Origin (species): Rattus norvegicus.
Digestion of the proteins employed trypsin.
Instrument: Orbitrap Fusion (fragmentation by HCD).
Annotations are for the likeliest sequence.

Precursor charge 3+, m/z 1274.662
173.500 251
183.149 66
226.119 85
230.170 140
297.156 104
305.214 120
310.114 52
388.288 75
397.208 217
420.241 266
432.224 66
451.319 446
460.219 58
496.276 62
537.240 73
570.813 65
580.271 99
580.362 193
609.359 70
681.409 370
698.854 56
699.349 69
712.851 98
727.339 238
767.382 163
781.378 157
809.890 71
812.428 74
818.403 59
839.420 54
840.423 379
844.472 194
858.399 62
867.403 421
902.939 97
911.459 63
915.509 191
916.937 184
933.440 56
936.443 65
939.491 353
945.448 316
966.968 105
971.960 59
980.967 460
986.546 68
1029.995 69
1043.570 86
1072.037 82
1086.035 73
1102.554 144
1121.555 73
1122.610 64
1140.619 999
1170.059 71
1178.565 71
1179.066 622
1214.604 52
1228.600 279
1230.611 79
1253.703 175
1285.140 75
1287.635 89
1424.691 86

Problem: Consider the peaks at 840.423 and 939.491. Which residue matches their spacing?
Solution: The residue matching the gap of 99.068 is valine (V), residue mass 99.068.

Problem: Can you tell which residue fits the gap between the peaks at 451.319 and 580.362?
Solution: Gap: 129.043 | Match: glutamate (E) | Residue mass: 129.043

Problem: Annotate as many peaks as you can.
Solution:
ion	m/z
y1	451.319
y2	580.362
y3	681.409
y4	844.472
y5	915.509
y6	986.546
y7	1043.570
y8	1140.619
y8^2+	570.813
y9	1253.703
b1	420.241
b2	580.271
b3	727.339
b4	840.423
b5	939.491
b6	1102.554
b7	1230.611
b8	1287.635
b9	1424.691
b9^2+	712.851
b10^2+	781.378
b11^2+	809.890
b12^2+	867.403
b13^2+	916.937
b14^2+	945.448
b15^2+	980.967
b17^2+	1086.035
b18^2+	1121.555
b19^2+	1179.066
b20^2+	1228.600
b21^2+	1285.140
y8-H2O	1122.610
b12-H2O^2+	858.399
b14-H2O^2+	936.443
b15-H2O^2+	971.960
b19-H2O^2+	1170.059
a3	699.349
a4	812.428
internal GAP	226.119
internal PGAA	297.156
internal HGD	310.114
internal PIAD	397.208
internal PGAAY	460.219
internal PIADV	496.276
internal PIADVI	609.359
intact tag	305.214

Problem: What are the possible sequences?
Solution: (+304.21)-DC(+57.02)FIVYQGHHGDVGAPIADVILPGAAYTEK(+304.21) - 99%

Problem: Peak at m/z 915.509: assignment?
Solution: Identity of m/z 915.509: y5 - the last 5 residues (AYTEK), charge 1+.

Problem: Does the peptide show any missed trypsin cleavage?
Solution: Missed sites: 0.

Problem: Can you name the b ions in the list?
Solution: b1, b2, b3, b4, b5, b6, b7, b8, b9, b10, b11, b12, b13, b14, b15, b17, b18, b19, b20 and b21.